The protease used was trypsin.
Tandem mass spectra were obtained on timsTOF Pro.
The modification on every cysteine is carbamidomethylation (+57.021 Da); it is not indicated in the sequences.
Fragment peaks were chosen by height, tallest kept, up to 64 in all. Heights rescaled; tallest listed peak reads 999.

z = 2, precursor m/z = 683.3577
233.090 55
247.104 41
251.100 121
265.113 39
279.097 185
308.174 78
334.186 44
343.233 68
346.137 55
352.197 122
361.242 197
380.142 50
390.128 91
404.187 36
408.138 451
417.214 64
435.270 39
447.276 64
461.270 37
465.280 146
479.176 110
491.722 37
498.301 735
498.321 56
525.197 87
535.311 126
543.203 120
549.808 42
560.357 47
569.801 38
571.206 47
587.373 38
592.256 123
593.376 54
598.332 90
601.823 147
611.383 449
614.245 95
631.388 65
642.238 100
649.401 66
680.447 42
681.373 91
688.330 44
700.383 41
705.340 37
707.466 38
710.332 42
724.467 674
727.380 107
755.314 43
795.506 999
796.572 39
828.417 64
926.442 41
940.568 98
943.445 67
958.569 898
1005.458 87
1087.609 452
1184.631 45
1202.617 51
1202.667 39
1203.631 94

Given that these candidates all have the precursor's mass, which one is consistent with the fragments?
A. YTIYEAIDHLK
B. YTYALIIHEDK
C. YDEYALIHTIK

Choose C, YDEYALIHTIK. Number of matched b and y ions: 1 for A, 1 for B and 14 for C.

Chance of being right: 0.99
Marked peaks:
ion	m/z
a2+	251.100
b2+	279.097
internal-IHT-H2O	334.186
y3-H2O+	343.233
internal-IHT	352.197
y3+	361.242
a3+	380.142
b3-H2O+	390.128
b3+	408.138
internal-ALIH	435.270
internal-YALI	461.270
internal-LIHT	465.280
internal-DEYA	479.176
y4+	498.301
a4+	543.203
b4+	571.206
y5-H2O+	593.376
y10++	601.823
y5+	611.383
a5+	614.245
b5+	642.238
y6+	724.467
b6+	755.314
y7+	795.506
y8+	958.569
b8+	1005.458
y9+	1087.609
y10-H2O+	1184.631